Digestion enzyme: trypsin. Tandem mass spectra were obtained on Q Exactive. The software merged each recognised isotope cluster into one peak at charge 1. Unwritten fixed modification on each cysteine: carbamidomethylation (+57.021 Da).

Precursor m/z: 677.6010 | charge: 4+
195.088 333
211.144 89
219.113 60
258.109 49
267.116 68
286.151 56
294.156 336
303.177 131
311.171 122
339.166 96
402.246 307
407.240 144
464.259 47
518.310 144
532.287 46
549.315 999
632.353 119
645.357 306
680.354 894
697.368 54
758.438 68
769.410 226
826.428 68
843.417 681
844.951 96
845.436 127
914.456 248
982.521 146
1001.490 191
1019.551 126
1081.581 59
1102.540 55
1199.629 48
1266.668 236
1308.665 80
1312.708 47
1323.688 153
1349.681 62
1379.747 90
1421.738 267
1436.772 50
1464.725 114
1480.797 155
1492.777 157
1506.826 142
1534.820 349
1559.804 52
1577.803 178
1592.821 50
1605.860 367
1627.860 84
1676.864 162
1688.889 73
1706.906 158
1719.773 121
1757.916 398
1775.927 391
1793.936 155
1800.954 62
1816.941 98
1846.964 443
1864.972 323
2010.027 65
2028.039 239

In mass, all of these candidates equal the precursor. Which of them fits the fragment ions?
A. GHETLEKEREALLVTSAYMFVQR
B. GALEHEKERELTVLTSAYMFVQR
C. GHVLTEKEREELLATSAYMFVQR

Option C.

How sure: 99%
Peak annotations: y(2) 303.177, y(3) 402.246, y(4) 549.315, y(5) 680.354, y(6) 843.417, y(7) 914.456, y(8) 1001.490, y(9) 1102.540, b(2) 195.088, b(3) 294.156, b(4) 407.240, b(11) 1308.665, b(12) 1421.738, b(13) 1534.820, b(14) 1605.860, b(15) 1706.906, b(16) 1793.936, b(17) 1864.972, b(18) 2028.039, y(2)-NH3 286.151, y(4)-NH3 532.287, b(15)-H2O 1688.889, b(15)-H2O^2+ 844.951, b(15)-NH3^2+ 845.436, b(16)-H2O 1775.927, b(17)-H2O 1846.964, b(18)-H2O 2010.027, a(13) 1506.826